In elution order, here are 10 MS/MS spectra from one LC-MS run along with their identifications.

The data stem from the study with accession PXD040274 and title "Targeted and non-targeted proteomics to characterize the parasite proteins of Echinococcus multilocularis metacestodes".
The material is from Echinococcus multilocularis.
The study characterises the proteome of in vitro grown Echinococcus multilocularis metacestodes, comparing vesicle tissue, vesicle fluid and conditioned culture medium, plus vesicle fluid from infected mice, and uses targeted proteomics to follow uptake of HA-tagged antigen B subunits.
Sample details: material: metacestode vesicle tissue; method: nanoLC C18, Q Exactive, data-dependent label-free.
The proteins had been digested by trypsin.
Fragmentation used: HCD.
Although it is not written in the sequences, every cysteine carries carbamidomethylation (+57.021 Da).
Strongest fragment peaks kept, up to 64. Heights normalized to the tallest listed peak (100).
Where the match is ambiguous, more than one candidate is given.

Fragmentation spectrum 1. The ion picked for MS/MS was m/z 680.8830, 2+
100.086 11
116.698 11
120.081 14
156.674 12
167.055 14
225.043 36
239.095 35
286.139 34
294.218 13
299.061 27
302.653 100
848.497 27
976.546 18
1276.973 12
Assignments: imm F at 120.081, b3 at 286.139, y7 at 848.497, y8 at 976.546
Possible identities: {"LGDVQTLQAFLR": 0.90}
Error: +0.3 ppm; Backbone bonds with an ion: 3 of 11

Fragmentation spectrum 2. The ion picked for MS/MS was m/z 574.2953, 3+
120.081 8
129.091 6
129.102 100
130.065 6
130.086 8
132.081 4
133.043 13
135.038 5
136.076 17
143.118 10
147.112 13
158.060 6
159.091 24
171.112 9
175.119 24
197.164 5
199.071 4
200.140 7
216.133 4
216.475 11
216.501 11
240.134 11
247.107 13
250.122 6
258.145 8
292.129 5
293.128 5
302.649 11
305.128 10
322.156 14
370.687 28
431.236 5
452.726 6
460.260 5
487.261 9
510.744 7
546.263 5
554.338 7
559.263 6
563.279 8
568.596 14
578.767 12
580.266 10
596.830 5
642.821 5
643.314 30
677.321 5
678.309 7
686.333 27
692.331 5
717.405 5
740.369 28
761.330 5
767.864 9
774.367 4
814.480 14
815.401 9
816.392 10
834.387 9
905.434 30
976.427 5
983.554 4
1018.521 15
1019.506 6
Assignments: y1-H2O at 129.102, y1-NH3 at 130.086, imm Y at 136.076, y1 at 147.112, y2-H2O at 258.145, b2 at 292.129, y6 at 717.405, y7 at 814.480
Possible identities: {"QYQTEEKPAKIEEK": 0.90}
Error: -2.2 ppm; Backbone bonds with an ion: 4 of 13
Probably mixed in: AKIQDKEGIPPDQQR, 3+, precursor 574.97. Ions: y1 at 175.119, b2 at 200.140, y3 at 431.236, y4 at 546.263, y5 at 643.314, y6 at 740.369, b9 at 983.554

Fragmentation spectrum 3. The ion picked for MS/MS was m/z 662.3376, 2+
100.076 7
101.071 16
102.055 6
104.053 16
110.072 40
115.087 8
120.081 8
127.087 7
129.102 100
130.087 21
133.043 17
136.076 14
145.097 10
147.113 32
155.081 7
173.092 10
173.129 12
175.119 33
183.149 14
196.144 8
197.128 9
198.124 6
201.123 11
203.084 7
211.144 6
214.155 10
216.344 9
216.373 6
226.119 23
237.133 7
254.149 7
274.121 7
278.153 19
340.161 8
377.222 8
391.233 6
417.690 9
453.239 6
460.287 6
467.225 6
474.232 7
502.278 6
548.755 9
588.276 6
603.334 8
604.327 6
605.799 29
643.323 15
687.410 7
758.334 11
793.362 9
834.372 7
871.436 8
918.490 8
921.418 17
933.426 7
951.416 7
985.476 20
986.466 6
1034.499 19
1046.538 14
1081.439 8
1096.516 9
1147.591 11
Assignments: imm Q at 101.071, imm E at 102.055, imm M at 104.053, imm H at 110.072, y1-H2O at 129.102, y1-NH3 at 130.087, y1 at 147.113, a2 at 183.149, b2 at 211.144, y2 at 278.153, PQN internal at 340.161, y3 at 377.222, b8^2 at 474.232, y9-NH3^2 at 548.755, y10^2 at 605.799, y5 at 643.323, y7 at 871.436, y8 at 985.476, b9 at 1046.538, y9-NH3 at 1096.516
Possible identities: {"LPQNIDHEVMK": 0.99}
Error: -3.5 ppm; Backbone bonds with an ion: 8 of 10

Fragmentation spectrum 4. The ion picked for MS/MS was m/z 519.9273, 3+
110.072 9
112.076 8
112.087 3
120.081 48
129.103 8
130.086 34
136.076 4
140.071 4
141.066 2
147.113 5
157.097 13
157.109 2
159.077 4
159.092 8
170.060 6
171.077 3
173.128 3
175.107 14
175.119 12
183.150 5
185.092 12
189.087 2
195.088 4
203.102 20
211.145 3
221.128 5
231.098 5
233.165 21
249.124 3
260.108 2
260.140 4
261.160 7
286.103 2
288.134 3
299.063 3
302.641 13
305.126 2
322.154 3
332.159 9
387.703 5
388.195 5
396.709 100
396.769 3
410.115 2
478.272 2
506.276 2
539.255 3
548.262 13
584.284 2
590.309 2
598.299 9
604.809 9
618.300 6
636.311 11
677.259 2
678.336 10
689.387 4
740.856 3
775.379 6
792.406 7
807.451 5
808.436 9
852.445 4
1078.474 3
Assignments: imm R-NH3 at 112.087, imm F at 120.081, imm Y at 136.076, y1-H2O at 157.109, ST-H2O internal at 171.077, a2 at 175.107, y1 at 175.119, b2-H2O at 185.092, ST internal at 189.087, b2 at 203.102, TF-CO internal at 221.128, FI-CO internal at 233.165, TF internal at 249.124, FI internal at 261.160, b3-H2O at 332.159, y6-H2O^2 at 387.703, y6-NH3^2 at 388.195, y6^2 at 396.709, y9-H2O^2 at 539.255, y9^2 at 548.262, y10^2 at 604.809, PSNYR internal at 618.300, y11^2 at 678.336, y6-NH3 at 775.379, y6 at 792.406, y9-NH3 at 1078.474
Possible identities: {"TTFISTDPSNYRR": 0.90}
Error: +1.1 ppm; Backbone bonds with an ion: 5 of 12

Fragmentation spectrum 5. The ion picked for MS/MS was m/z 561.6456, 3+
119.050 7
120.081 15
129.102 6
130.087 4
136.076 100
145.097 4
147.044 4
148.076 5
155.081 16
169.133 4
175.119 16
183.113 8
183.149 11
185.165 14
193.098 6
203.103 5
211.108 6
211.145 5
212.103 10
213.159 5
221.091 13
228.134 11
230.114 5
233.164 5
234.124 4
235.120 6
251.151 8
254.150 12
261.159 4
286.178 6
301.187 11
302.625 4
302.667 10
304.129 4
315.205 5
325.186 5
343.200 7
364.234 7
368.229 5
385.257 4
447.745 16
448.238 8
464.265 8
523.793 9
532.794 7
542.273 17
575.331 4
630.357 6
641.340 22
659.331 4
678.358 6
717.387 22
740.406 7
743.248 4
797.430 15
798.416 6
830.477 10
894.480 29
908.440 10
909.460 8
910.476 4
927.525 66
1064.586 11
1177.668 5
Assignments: imm Y at 136.076, y1 at 175.119, PL-CO internal at 183.149, a2 at 193.098, PL internal at 211.145, GTA-H2O internal at 212.103, b2 at 221.091, GTA internal at 230.114, HP internal at 235.120, IH internal at 251.151, TAL internal at 286.178, b3-H2O at 304.129, GTAL internal at 343.200, LIH internal at 364.234, y3-NH3 at 368.229, y3 at 385.257, y9^2 at 464.265, y10-H2O^2 at 523.793, y10^2 at 532.794, y6 at 630.357, y7 at 717.387, y8 at 830.477, y9 at 927.525, y10 at 1064.586, y11 at 1177.668
Possible identities: {"YGTALIHPLSSGTPLR": 0.99}
Error: -0.1 ppm; Backbone bonds with an ion: 9 of 15

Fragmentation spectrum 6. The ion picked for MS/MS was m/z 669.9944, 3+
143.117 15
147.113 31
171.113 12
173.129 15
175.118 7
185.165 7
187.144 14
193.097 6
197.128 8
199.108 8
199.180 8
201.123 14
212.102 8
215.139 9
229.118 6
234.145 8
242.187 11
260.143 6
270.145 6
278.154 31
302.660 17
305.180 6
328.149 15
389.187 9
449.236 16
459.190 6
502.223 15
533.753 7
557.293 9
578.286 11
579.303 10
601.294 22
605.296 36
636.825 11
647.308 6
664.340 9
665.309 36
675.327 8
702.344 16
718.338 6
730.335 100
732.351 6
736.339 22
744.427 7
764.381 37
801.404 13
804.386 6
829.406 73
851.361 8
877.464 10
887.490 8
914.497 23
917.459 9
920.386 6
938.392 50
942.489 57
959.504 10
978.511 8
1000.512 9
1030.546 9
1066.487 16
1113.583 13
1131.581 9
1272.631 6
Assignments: y1 at 147.113, PT-CO internal at 171.113, PT internal at 199.108, EV internal at 229.118, LK internal at 242.187, y2-H2O at 260.143, y2 at 278.154, PTE internal at 328.149, y3-H2O at 389.187, MPTE internal at 459.190, b4 at 502.223, y9^2 at 533.753, b10^2 at 579.303, b5 at 601.294, y5 at 605.296, b11^2 at 636.825, b12^2 at 702.344, b6 at 730.335, y6 at 736.339, b14^2 at 801.404, b7 at 829.406, y7 at 851.361, a8 at 914.497, y8-H2O at 920.386, y8 at 938.392, b8 at 942.489, y9 at 1066.487, b11 at 1272.631
Possible identities: {"(ac)-SRSEVEVLKSDMPTEMK": 0.99}
Error: -1.9 ppm; Backbone bonds with an ion: 12 of 16
Probably mixed in: LSDSSGKLELTIVSEGSASK, 3+, precursor 670.02. Ions: b2 at 201.123, y2 at 234.145, y3 at 305.180, y5 at 449.236, y7 at 665.309, b7 at 675.327, y8 at 764.381, y9 at 877.464, b9 at 917.459, y10 at 978.511, b10 at 1030.546, b11 at 1131.581

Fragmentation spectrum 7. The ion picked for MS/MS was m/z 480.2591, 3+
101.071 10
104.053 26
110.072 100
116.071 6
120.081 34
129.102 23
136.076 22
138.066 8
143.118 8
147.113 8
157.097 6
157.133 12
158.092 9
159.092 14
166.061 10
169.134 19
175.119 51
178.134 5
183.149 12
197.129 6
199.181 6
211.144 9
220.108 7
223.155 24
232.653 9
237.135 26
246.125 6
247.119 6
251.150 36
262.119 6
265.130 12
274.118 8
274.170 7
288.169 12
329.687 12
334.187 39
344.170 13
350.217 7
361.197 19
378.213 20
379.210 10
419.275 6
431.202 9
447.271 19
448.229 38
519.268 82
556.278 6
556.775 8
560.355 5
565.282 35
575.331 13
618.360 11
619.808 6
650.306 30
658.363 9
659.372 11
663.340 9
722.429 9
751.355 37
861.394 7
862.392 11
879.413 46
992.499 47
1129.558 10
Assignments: imm Q at 101.071, imm M at 104.053, imm H at 110.072, y1-NH3 at 158.092, imm W at 159.092, PV-CO internal at 169.134, y1 at 175.119, a2 at 183.149, PV internal at 197.129, b2 at 211.144, HL-CO internal at 223.155, VH internal at 237.135, SW-CO internal at 246.125, HL internal at 251.150, SW internal at 274.118, PVH internal at 334.187, y2-NH3 at 344.170, VHL internal at 350.217, y2 at 361.197, HLQ internal at 379.210, a4 at 419.275, y3-NH3 at 431.202, b4 at 447.271, y3 at 448.229, y4 at 519.268, y9-H2O^2 at 556.278, b5 at 560.355, y9^2 at 565.282, PVHLQ internal at 575.331, y5 at 650.306, y11^2 at 663.340, y6 at 751.355, y7-NH3 at 862.392, y7 at 879.413, y8 at 992.499, y9 at 1129.558
Possible identities: {"LPVHLQTMASWR": 0.99}
Error: +0.3 ppm; Backbone bonds with an ion: 11 of 11

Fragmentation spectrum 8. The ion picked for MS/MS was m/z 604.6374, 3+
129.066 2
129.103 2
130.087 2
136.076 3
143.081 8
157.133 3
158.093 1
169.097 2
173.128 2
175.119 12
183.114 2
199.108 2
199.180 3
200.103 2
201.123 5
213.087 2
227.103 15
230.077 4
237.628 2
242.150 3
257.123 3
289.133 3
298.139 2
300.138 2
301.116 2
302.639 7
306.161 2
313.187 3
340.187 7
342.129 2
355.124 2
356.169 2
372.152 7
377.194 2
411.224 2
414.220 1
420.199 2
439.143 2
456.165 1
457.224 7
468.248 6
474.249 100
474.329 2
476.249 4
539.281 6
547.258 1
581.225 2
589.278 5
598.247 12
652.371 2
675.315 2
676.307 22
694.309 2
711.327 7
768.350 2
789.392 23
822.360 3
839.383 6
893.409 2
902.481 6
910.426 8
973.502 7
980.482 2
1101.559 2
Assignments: b2 at 143.081, y1-NH3 at 158.093, PA internal at 169.097, LS-CO internal at 173.128, y1 at 175.119, LS-H2O internal at 183.114, PE-CO internal at 199.108, QA internal at 200.103, LS internal at 201.123, DP internal at 213.087, PE internal at 227.103, ND internal at 230.077, y4^2 at 237.628, IQ internal at 242.150, b3 at 257.123, y2-NH3 at 289.133, PAM internal at 300.138, AND internal at 301.116, y2 at 306.161, IQA internal at 313.187, PEI internal at 340.187, DPE internal at 342.129, b4-NH3 at 355.124, b4 at 372.152, y3 at 377.194, y4-NH3 at 457.224, PEIQ internal at 468.248, y4 at 474.249, PEIQA internal at 539.281, b6-NH3 at 581.225, y5 at 589.278, b6 at 598.247, y6 at 676.307, b7-NH3 at 694.309, b7 at 711.327, y7 at 789.392, b8-NH3 at 822.360, b8 at 839.383, b9-NH3 at 893.409, y8 at 902.481, b9 at 910.426, y9 at 973.502, y10 at 1101.559
Possible identities: {"AANDPEIQAILSDPAMR": 0.99}
Error: +1.1 ppm; Backbone bonds with an ion: 14 of 16

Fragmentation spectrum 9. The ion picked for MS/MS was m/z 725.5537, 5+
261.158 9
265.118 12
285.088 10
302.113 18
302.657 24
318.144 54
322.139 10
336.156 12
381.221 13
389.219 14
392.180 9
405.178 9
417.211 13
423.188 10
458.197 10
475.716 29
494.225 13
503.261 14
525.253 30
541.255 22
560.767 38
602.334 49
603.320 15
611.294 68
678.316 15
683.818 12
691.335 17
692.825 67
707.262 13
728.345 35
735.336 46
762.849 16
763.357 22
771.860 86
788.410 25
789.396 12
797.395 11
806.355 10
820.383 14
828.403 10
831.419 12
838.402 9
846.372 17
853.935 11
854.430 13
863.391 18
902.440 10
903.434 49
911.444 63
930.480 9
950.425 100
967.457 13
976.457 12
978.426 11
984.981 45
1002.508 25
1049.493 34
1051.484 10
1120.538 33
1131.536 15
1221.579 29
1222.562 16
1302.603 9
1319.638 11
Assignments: FL internal at 261.158, YT internal at 265.118, WD internal at 302.113, GPY internal at 318.144, SAY internal at 322.139, AYT internal at 336.156, y3 at 381.221, YLD internal at 392.180, GPYV internal at 417.211, SAYT internal at 423.188, y8^2 at 475.716, b5 at 503.261, y9^2 at 525.253, y4 at 541.255, y10^2 at 560.767, b6 at 602.334, y11^2 at 611.294, y5 at 678.316, y12-H2O^2 at 683.818, y12^2 at 692.825, y13^2 at 728.345, y6 at 735.336, y14-H2O^2 at 762.849, y14-NH3^2 at 763.357, y14^2 at 771.860, b7 at 788.410, b14^2 at 797.395, y15^2 at 828.403, y7-NH3 at 846.372, b15^2 at 853.935, b15^2+i at 854.430, y7 at 863.391, b16-H2O^2 at 902.440, b8 at 903.434, b16^2 at 911.444, y8 at 950.425, b17-NH3^2 at 976.457, b17^2 at 984.981, b9 at 1002.508, y9 at 1049.493, y10 at 1120.538, b10 at 1131.536, y11 at 1221.579, b12 at 1302.603
Possible identities: {"GKGPYVWDVEGNKYLDFLSAYTAVSQGHCHPK": 0.99}
Error: +0.5 ppm; Backbone bonds with an ion: 23 of 31

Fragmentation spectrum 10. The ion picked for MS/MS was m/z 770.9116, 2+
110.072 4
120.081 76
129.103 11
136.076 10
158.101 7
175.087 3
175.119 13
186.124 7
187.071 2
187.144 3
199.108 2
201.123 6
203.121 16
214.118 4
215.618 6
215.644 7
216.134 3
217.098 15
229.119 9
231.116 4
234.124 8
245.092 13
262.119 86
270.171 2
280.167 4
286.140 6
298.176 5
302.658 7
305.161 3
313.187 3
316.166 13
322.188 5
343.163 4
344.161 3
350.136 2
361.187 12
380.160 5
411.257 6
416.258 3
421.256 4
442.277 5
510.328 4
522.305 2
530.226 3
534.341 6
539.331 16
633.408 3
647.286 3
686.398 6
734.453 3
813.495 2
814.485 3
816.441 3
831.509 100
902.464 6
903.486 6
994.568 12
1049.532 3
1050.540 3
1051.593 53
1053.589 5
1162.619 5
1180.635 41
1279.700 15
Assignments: imm F at 120.081, imm Y at 136.076, y1 at 175.119, NV-CO internal at 186.124, EG internal at 187.071, PT internal at 199.108, TV internal at 201.123, NV internal at 214.118, VE internal at 229.119, a2 at 234.124, b2-NH3 at 245.092, b2 at 262.119, PTV-H2O internal at 280.167, VEG internal at 286.140, PTV internal at 298.176, y2-NH3 at 305.161, y2 at 322.188, NVE internal at 343.163, b3-NH3 at 344.161, EGY internal at 350.136, b3 at 361.187, PTVL internal at 411.257, y7^2 at 416.258, y3 at 421.256, PTVLV internal at 510.328, b5-NH3 at 530.226, y4 at 534.341, y5 at 633.408, y6 at 734.453, y7-H2O at 813.495, y7-NH3 at 814.485, y7 at 831.509, y8 at 994.568, y9 at 1051.593, y10-H2O at 1162.619, y10 at 1180.635, y11 at 1279.700
Possible identities: {"FNVEGYPTVLVFR": 0.99}
Error: +0.1 ppm; Backbone bonds with an ion: 11 of 12